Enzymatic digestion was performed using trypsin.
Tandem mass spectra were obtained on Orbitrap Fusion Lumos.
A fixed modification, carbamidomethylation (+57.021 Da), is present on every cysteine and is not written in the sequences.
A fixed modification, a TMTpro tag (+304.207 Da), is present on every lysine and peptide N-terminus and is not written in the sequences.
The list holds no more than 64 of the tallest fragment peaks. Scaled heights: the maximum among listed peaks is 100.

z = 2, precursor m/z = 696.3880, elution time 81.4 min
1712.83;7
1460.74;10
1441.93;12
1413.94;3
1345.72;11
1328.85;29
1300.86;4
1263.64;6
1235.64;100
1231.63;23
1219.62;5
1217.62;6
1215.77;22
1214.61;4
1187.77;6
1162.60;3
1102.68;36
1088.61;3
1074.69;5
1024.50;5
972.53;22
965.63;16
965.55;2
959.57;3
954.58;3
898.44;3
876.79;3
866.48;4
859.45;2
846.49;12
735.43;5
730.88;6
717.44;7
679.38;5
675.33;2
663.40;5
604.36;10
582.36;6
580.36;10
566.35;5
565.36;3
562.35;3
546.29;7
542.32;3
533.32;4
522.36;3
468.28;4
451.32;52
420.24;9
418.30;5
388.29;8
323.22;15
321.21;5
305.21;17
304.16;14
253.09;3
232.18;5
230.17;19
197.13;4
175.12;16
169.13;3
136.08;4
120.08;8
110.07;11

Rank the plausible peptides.
DLAIEIEER [very high]

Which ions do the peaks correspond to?
972.53 -> y8; 305.21 -> cleaved tag; 175.12 -> y1; 304.16 -> y2; 846.49 -> b5; 604.36 -> b3; 420.24 -> b1; 717.44 -> b4; 546.29 -> y4; 533.32 -> b2; 1088.61 -> b7; 959.57 -> b6; 859.45 -> y7; 675.33 -> y5

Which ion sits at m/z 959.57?
At m/z 959.57 the ion is b6, which denotes the first 6 residues (DLAIEI), charge 1+.

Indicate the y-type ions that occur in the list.
y1, y2, y4, y5, y7 and y8.

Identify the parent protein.
THO complex 5 (Thoc5, A0A0R4J0J6), residues 79 to 87.

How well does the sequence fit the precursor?
The m/z calculates to 696.3887, so the error is -1.0 ppm.